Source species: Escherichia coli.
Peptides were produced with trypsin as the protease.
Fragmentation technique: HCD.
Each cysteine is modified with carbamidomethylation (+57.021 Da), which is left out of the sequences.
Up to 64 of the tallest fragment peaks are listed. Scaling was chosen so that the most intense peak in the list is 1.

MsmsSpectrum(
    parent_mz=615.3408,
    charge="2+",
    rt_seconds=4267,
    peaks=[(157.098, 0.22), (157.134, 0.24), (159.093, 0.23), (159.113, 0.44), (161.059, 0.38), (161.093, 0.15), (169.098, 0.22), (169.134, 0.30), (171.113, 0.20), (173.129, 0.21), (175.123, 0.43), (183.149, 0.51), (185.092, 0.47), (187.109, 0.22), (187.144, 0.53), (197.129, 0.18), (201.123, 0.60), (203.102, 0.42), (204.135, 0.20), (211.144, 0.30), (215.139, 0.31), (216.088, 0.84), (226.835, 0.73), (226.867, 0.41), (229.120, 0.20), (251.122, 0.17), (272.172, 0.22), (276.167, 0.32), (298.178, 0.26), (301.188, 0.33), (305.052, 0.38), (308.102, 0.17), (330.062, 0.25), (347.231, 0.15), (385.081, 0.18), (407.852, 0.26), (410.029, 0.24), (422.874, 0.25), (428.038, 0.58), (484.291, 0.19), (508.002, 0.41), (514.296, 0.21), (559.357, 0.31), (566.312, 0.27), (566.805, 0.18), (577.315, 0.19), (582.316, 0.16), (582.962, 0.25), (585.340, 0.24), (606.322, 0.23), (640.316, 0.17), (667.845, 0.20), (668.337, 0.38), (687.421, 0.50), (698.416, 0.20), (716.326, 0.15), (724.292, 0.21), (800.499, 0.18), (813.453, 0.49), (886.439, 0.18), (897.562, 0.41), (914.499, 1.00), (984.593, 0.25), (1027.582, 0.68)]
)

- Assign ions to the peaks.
  914.499 is y8, 1027.582 is y9, 813.453 is y7, 185.092 is b2-H2O, 203.102 is b2, 298.178 is b3-H2O, 585.340 is y5, 514.296 is y9(2+), 698.416 is y6, 484.291 is y4, 347.231 is y3

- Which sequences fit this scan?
  TTLTDLTHSLK
How sure: 0.99